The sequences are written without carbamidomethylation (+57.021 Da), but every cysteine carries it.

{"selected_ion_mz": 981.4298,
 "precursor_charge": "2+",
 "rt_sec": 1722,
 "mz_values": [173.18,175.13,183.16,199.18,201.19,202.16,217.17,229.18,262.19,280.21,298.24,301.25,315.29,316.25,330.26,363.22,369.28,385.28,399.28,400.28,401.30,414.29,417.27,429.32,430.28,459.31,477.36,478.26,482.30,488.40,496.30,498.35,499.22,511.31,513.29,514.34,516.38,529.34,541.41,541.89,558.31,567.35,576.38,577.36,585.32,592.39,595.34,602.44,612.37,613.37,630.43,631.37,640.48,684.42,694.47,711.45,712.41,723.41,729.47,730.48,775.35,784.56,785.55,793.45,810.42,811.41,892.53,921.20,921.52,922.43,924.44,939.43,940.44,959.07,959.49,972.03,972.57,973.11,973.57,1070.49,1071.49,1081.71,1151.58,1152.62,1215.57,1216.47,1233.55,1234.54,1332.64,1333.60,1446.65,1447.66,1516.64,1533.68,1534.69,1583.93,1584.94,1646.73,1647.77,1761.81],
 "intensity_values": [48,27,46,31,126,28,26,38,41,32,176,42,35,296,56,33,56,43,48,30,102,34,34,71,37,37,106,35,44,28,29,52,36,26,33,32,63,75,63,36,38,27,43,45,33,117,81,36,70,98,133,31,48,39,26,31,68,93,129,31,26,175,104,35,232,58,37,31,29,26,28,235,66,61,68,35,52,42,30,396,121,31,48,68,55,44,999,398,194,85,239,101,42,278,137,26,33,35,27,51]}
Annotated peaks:
a(2) 173.18
b(2)-18 183.16
b(2) 201.19
y(2) 262.19
b(3)-18 298.24
b(3) 316.25
y(3) 363.22
a(4) 401.30
b(4) 429.32
y(4)-18 459.31
y(4) 477.36
y(4) 13C 478.26
a(5) 488.40
b(5)-18 498.35
b(5) 516.38
y(5) 592.39
a(6) 602.44
b(6)-18 612.37
b(6)-17 613.37
b(6) 630.43
b(6) 13C 631.37
b(7)-18 711.45
b(7)-17 712.41
y(6) 723.41
b(7) 729.47
b(7) 13C 730.48
y(7)-17 793.45
y(7) 810.42
y(7) 13C 811.41
b(8) 892.53
y(8)-18 921.52
y(8) 939.43
y(8) 13C 940.44
precursor-18(2+) 972.57
y(9) 1070.49
y(9) 13C 1071.49
b(10) 1152.62
y(10)-18 1215.57
y(10) 1233.55
y(10) 13C 1234.54
y(11) 1332.64
y(11) 13C 1333.60
y(12) 1446.65
y(12) 13C 1447.66
y(13)-17 1516.64
y(13) 1533.68
y(13) 13C 1534.69
y(14) 1646.73
y(14) 13C 1647.77
y(15) 1761.81
First choice: VTDLSNVYMESMDNTDK [99%]
Monoisotopic mass: 1960.8394 Da
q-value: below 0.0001
Protein match: Uncharacterized protein (Nmar_0478, A9A188)
Residues: 343-359
Species: Nitrosopumilus maritimus
Precursor neutral mass: 1960.845 Da

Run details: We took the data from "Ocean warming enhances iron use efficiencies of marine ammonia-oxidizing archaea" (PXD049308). The sample material stems from Nitrosopumilus maritimus SCM1. Recorded for this sample: strain: SCM1; material: whole cells; medium: trace metal clean medium with 1 mM ammonia. Proteolysis: trypsin. Acquired on Orbitrap Fusion. Expect fragment mass errors of up to 0.5 m/z.